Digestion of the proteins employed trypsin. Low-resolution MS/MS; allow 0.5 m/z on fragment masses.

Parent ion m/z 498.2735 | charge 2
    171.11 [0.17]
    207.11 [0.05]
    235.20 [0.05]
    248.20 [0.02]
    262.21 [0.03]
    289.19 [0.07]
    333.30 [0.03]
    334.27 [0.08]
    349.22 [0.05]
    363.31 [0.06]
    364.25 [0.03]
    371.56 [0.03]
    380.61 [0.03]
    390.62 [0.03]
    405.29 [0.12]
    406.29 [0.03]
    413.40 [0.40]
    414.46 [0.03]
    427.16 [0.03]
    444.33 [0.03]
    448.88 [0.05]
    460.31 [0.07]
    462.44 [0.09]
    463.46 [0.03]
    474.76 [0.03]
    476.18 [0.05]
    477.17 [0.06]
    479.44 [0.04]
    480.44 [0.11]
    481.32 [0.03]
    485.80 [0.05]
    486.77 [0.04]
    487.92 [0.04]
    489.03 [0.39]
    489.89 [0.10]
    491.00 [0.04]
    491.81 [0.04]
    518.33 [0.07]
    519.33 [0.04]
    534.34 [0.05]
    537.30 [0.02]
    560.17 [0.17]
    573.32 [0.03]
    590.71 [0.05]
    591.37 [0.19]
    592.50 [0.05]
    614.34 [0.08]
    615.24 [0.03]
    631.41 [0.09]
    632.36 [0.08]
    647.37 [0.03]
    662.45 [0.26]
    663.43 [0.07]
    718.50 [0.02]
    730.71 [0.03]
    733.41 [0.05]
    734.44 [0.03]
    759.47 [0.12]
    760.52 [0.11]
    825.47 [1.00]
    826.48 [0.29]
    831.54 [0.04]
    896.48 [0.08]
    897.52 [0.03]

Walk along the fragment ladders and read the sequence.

Precursor m/z = 498.2735, charge = 2+, neutral mass = 994.532 Da.

y ladder as read from the C-terminus, with water plus a proton (19.018) as the base:
y2 248.20: +229.18 = a gap that could be D + N, or K/Q + T
y3 349.22: +101.02 = T
y4 462.44: +113.22 = L/I
y5 591.37: +128.93 = E
y6 662.45: +71.08 = A
y7 825.47: +163.02 = Y
y8 896.48: +71.01 = A
Delta mass, final y ion to intact peptide (MH+): 99.06 = V

b ladder, starting at 1.007 for a proton, read from the N-terminus:
b2 171.11: +170.10 = a gap that could be A + V, or G + L/I
b3 334.27: +163.16 = Y
b4 405.29: +71.02 = A
b5 534.34: +129.05 = E
b6 647.37: +113.03 = L/I
Delta (MH+ - H2O - last b): 330.16 = an unresolved gap

So far the sequence reads VAYAELT<229.18>, with masses in place of the unread parts. L = Leu or Ile.

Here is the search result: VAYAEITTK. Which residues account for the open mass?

229.18 Da is TK, whose residues add up to 229.143.
Peptide mass: 994.534 Da (calculated).

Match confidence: 0.99
Assigned peaks:
825.47  y7
413.40  y7 2+
489.03  precursor-H2O 2+
826.48  y7 iso1
662.45  y6
591.37  y5
171.11  b2
405.29  b4
462.44  y4
334.27  b3
896.48  y8
663.43  y6 iso1
592.50  y5 iso1
349.22  y3
534.34  b5
831.54  b8-H2O
897.52  y8 iso1
647.37  b6
463.46  y4 iso1
406.29  b4 iso1
573.32  y5-H2O
444.33  y4-H2O
248.20  y2